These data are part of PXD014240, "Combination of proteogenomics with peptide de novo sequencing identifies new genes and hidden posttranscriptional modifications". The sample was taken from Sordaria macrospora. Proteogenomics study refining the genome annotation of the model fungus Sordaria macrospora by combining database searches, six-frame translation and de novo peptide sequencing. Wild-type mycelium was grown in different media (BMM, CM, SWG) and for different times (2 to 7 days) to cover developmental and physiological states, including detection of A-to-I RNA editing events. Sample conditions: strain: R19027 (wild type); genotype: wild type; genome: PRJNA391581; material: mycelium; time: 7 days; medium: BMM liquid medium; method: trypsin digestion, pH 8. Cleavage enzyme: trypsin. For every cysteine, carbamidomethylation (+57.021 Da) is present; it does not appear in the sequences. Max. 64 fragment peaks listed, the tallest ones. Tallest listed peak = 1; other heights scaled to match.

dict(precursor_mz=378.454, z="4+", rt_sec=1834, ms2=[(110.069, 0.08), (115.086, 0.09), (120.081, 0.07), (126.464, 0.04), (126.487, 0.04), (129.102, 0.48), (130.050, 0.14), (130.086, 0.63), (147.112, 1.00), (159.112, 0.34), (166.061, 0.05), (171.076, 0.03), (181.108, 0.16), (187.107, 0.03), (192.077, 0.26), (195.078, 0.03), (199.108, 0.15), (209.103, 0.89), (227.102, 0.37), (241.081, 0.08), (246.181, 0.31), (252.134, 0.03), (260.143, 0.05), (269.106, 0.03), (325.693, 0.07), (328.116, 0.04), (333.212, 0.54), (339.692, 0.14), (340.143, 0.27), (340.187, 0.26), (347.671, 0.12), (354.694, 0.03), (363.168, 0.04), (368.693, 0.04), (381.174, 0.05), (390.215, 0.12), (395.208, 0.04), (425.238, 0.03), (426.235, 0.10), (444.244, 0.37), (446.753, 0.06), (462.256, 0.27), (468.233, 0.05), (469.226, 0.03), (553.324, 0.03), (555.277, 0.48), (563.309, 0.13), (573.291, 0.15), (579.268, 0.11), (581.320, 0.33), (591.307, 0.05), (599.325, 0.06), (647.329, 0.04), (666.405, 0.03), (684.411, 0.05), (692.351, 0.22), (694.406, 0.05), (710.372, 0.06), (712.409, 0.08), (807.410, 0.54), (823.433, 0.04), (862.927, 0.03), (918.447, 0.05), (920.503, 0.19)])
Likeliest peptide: AHMKLPELEESVK [firm, 99%]
Elemental formula: C66H111N17O21S | Calculated mass: 1509.7861 Da | Share of listed intensity explained: 73% | Source protein: GTP cyclohydrolase II (SMACR_07018, A0A8S8ZCW7) | Location: 223-235 | Taxon: Sordaria macrospora | Observed mass: 1509.787 Da | Order not fixed by the main ion series: A1-H2
Peaks accounted for: [(110.069, "imm H"), (129.102, "y1-H2O"), (130.086, "y1-NH3"), (147.112, "y1"), (159.112, "SV-CO internal"), (181.108, "a2"), (187.107, "SV internal"), (199.108, "PE-CO internal"), (209.103, "b2"), (227.102, "PE internal"), (246.181, "y2"), (260.143, "MK internal"), (269.106, "HM internal"), (333.212, "y3"), (339.692, "b6²⁺"), (340.143, "b3"), (340.187, "LPE internal"), (395.208, "b7-H2O²⁺"), (444.244, "y4-H2O"), (462.256, "y4"), (468.233, "b4"), (469.226, "PELE internal"), (553.324, "a5"), (563.309, "b5-H2O"), (573.291, "y5-H2O"), (581.320, "b5"), (591.307, "y5"), (807.410, "b7"), (920.503, "b8")]